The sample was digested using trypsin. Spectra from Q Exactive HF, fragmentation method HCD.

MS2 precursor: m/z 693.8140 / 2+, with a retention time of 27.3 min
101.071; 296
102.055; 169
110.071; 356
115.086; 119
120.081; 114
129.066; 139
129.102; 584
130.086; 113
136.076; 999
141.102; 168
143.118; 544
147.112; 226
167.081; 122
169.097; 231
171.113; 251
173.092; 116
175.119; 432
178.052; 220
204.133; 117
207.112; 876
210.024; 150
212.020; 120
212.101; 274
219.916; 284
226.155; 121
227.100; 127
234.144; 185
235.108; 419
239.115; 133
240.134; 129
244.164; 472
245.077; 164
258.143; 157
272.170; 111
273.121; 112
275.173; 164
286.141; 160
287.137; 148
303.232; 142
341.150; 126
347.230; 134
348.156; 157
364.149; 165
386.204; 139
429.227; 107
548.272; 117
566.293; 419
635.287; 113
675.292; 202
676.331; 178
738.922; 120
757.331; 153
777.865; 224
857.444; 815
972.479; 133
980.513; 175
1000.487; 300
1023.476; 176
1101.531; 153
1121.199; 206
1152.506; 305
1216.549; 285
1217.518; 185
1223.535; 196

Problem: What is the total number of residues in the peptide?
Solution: 11 amino acid residues.

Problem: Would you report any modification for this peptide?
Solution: Nope.

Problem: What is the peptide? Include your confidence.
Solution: YAEDDNIYQQK
Posterior probability: 99%
Lower-ranked matches: none in contention

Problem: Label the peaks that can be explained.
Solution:
immonium Q: 101.071
immonium E: 102.055
y1-H2O: 129.102
y1-NH3: 130.086
immonium Y: 136.076
y1: 147.112
a2: 207.112
b2: 235.108
y2-NH3: 258.143
y2: 275.173
b3: 364.149
y3-NH3: 386.204
y4: 566.293
y8: 1023.476
y9: 1152.506
y10: 1223.535

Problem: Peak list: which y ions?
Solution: y1, y2, y4, y8, y9 and y10.